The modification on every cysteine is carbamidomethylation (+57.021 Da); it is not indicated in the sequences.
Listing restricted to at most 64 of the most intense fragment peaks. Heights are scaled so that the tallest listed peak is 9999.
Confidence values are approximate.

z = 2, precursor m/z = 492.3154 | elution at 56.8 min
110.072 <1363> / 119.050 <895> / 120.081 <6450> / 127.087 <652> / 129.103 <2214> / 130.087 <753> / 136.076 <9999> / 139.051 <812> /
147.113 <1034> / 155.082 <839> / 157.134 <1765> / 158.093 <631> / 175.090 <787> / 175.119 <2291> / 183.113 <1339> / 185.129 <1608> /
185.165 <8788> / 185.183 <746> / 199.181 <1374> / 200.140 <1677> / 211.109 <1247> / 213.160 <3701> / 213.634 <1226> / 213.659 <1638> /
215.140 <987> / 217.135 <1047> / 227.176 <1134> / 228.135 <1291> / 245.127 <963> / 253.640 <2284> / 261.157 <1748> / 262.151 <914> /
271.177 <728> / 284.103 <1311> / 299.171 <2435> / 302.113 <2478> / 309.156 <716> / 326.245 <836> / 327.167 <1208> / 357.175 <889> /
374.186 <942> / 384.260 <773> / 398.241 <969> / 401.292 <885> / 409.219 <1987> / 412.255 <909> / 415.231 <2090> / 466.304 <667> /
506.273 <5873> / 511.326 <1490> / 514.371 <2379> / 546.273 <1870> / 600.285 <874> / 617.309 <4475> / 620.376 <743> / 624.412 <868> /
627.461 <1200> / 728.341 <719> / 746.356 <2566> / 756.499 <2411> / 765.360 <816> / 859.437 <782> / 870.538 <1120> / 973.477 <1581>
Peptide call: LNEILLIR [99%]
Mods: none; Chemical formula: C45H82N12O12; Precursor error: -1.3 ppm; Bonds covered: 6 of 7; From protein: PWP2 periodic tryptophan protein homolog (Yeast) (pwp2h, Q7ZUV4); Protein positions: 781-788; Protein's organism: Danio rerio; Order not fixed by the main ion series: none
Peak identities: 756.499 is y6+, 514.371 is y4+, 175.119 is y1+, 200.140 is a2+, 228.135 is b2+, 211.109 is b2-NH3+, 627.461 is y5+, 870.538 is y7+, 357.175 is b3+, 401.292 is y3+, 384.260 is y3-NH3+, 271.177 is y2-NH3+, 158.093 is y1-NH3+

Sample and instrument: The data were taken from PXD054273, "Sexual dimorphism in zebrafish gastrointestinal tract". Sample organism: Danio rerio. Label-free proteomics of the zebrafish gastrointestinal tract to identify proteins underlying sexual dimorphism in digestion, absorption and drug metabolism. Sample conditions: material: gastrointestinal tract. Peptides were generated by digestion with trypsin. Instrument: Q Exactive HF, HCD.